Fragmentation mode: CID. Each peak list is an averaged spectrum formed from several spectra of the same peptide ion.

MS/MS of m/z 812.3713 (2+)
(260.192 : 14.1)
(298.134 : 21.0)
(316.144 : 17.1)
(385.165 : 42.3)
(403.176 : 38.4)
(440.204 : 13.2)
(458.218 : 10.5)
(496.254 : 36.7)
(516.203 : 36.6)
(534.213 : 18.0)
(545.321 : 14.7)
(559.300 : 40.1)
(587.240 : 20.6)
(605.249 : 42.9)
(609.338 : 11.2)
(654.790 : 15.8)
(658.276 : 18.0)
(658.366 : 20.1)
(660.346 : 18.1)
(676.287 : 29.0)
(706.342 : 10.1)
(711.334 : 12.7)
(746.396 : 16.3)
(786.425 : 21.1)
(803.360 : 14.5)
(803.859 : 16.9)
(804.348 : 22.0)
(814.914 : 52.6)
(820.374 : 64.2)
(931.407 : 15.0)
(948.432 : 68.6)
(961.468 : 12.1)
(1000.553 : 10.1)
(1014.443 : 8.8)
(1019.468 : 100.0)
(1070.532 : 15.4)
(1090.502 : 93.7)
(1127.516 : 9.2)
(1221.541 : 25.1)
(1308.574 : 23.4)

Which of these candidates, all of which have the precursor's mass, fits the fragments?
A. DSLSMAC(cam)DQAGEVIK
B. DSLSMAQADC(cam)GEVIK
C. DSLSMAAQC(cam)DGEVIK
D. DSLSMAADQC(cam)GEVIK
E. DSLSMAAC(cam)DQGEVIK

Choice C, DSLSMAAQC(cam)DGEVIK. Compare the matched b and y ions: 12 for A, 14 for B, 17 for C, 14 for D and 14 for E.

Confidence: 0.99
Explained peaks: 260.192 y2, 545.321 y5, 660.346 y6, 820.374 y7, 948.432 y8, 1019.468 y9, 1090.502 y10, 1221.541 y11, 1308.574 y12, 654.790 y12++, 711.334 y13++, 316.144 b3, 403.176 b4, 534.213 b5, 605.249 b6, 676.287 b7, 804.348 b8, 931.407 y8-NH3, 298.134 b3-H2O, 385.165 b4-H2O, 516.203 b5-H2O, 587.240 b6-H2O, 658.276 b7-H2O, 803.360 p-H2O++, 803.859 p-H2O++ M+1